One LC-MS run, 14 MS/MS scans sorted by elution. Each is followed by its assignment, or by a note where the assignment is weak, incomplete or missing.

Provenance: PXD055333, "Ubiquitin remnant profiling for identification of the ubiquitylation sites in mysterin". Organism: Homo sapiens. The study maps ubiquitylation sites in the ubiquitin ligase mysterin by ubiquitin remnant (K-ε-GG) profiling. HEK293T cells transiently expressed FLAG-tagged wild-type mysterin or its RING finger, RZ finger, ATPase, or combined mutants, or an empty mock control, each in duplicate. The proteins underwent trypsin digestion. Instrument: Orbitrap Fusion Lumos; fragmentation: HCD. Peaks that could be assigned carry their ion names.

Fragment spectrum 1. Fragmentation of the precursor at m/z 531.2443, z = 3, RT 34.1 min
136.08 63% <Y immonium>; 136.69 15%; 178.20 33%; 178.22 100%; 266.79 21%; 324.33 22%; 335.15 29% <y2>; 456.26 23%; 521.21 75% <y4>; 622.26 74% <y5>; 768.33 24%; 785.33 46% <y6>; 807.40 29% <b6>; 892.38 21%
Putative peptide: K[+114.0429]DSKYAYTGEC[+57.0215]R (confidence 45%) or KDSK[+114.0429]YAYTGEC[+57.0215]R (confidence 40%)
Positional isomers that this scan does not fully resolve.

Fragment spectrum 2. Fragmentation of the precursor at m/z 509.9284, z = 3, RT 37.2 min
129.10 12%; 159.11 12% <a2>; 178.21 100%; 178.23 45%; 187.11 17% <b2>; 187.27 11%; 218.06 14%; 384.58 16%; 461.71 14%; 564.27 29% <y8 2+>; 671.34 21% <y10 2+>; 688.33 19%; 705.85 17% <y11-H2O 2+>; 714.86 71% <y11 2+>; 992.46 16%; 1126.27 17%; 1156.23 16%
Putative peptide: VSTLHC[+57.0215]K[+114.0429]ADNIR (confidence 90%)

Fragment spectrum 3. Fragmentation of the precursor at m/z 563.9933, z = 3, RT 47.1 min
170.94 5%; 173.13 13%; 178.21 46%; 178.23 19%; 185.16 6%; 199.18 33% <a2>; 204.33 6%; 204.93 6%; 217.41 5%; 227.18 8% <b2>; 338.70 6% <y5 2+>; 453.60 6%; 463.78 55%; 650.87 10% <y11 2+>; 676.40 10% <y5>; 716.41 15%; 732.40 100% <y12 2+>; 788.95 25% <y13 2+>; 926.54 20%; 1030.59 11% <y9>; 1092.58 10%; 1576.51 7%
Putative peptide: LLYNRPGTVSSLK[+114.0429]K (confidence 85%) or LLYNRPGTVSSLKK[+114.0429] (confidence 5%)
Positional isomers that this scan does not fully resolve.

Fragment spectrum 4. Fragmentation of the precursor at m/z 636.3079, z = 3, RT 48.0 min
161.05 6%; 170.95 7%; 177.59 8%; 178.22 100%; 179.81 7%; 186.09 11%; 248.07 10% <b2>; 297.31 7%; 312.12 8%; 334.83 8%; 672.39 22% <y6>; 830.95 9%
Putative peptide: SC[+57.0215]FQQNNNK[+114.0429]PEISVK (confidence 60%)

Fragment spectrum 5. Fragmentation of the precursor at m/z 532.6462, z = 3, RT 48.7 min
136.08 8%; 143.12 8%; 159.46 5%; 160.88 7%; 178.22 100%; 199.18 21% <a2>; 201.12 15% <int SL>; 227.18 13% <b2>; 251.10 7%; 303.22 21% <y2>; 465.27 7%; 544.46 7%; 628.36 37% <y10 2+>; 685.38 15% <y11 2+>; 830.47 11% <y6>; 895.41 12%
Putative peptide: LLNPSLQK[+114.0429]VADKR (confidence 85%)

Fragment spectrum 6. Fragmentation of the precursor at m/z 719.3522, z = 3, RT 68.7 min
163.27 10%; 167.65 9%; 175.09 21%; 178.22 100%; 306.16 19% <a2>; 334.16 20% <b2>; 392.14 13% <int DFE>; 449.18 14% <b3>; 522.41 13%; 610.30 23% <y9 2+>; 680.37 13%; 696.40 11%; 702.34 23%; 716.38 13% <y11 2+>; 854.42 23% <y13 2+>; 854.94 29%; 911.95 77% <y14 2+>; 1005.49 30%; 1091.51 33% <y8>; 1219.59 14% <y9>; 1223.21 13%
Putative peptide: FWDFELVKDENSTQK[+114.0429]R (confidence 85%)

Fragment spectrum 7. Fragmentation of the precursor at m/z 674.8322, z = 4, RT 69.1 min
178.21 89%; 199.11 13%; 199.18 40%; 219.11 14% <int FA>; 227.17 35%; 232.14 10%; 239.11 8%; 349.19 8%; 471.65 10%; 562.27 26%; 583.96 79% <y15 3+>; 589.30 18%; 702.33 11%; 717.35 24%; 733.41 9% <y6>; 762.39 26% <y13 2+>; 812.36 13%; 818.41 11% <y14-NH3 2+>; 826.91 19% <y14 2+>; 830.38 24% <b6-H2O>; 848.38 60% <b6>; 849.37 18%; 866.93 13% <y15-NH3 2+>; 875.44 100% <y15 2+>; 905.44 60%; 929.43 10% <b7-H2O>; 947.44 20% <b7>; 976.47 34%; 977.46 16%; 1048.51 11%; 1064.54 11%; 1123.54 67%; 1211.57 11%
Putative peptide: EK[+114.0429]EEFAVPENSSVQQFKEEISK (confidence 60%)

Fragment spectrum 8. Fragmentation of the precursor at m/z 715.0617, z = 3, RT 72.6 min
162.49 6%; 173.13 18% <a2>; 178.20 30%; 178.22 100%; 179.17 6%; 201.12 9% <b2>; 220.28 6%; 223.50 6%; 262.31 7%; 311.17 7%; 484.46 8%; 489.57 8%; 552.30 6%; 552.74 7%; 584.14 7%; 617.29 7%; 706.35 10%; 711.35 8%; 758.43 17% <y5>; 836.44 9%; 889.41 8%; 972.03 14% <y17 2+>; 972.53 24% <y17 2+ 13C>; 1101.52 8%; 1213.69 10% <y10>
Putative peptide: SLSALSAYHTGLIAPMK[+114.0429]IR (confidence 60%)

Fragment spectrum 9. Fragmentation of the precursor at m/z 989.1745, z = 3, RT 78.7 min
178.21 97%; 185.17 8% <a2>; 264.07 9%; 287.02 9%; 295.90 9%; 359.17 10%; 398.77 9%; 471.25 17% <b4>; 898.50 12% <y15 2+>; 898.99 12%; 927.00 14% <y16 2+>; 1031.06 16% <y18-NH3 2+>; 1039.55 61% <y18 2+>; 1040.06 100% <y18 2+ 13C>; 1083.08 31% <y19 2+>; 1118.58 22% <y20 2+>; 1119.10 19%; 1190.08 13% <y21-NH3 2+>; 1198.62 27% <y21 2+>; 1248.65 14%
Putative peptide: VLEEVC[+57.0215]ASPQGPGALFVQSHLEDLK[+114.0429]K (confidence 45%) or VLEEVC[+57.0215]ASPQGPGALFVQSHLEDLKK[+114.0429] (confidence 45%)
Positional isomers that this scan does not fully resolve.

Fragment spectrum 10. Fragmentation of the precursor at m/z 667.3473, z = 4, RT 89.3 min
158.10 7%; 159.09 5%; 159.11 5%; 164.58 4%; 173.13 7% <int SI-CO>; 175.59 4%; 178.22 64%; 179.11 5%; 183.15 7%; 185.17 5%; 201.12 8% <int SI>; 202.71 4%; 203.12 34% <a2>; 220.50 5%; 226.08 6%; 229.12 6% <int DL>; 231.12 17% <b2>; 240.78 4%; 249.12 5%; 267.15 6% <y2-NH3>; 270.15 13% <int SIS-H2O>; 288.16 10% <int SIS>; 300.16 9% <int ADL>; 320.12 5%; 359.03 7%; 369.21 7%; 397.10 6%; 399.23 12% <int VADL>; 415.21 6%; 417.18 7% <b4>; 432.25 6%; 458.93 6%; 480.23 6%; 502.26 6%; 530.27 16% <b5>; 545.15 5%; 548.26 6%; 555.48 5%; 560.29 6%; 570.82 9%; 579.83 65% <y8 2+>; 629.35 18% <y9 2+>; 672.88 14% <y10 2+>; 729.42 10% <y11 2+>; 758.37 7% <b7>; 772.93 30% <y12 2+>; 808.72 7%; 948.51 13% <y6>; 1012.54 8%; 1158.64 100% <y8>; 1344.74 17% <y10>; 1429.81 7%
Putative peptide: MVADLVENSYSISVPIFK[+114.0429]QFHK (confidence 50%) or MVADLVENSYSISVPIFKQFHK[+114.0429] (confidence 35%)
Positional isomers that this scan does not fully resolve.

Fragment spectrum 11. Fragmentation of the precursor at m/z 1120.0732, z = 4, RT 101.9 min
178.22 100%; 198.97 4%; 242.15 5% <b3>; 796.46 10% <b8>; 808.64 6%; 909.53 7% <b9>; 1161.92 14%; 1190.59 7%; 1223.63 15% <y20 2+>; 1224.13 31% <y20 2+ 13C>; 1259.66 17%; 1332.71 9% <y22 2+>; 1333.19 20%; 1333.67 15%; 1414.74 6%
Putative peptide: LAGLEQAILSPGQNSGNYFAPIPLEDHAENK[+114.0429]VDILEMLQK (confidence 55%)

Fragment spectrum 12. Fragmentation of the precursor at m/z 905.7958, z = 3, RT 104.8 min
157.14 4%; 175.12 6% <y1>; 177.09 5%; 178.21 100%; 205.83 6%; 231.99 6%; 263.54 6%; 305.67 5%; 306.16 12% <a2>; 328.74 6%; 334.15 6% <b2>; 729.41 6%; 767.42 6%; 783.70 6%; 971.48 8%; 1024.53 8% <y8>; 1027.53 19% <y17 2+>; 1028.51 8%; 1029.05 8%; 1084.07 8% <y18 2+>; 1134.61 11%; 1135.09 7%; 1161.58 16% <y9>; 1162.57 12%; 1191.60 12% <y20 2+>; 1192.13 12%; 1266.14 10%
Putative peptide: WFNTILDDSHLLVHC[+57.0215]YLSNLVR (confidence 90%)

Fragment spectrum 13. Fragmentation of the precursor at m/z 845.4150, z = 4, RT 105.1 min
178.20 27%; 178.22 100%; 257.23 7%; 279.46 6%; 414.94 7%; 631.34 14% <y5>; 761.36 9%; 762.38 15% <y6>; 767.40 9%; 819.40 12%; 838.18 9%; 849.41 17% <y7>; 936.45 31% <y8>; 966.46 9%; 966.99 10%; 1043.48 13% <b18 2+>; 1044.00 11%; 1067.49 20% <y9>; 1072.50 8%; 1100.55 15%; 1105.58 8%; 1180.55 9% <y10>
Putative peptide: GDKITWIEGK[+114.0429]EPGC[+57.0215]ETIGLLMSSMDDLIR (confidence 45%) or GDK[+114.0429]ITWIEGKEPGC[+57.0215]ETIGLLMSSMDDLIR (confidence 45%)
Positional isomers that this scan does not fully resolve.

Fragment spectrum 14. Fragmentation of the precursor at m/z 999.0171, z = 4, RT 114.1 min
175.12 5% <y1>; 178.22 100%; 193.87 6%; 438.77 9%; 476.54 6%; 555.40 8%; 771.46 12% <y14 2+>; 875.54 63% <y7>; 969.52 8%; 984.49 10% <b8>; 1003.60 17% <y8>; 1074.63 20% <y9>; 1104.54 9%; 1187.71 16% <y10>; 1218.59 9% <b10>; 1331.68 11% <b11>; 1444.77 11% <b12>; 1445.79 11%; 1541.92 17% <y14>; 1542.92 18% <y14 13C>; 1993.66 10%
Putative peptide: DVLK[+114.0429]EEGVSFLINTFEGGGC[+57.0215]GQPSGILAQPTLLYLR (confidence 90%)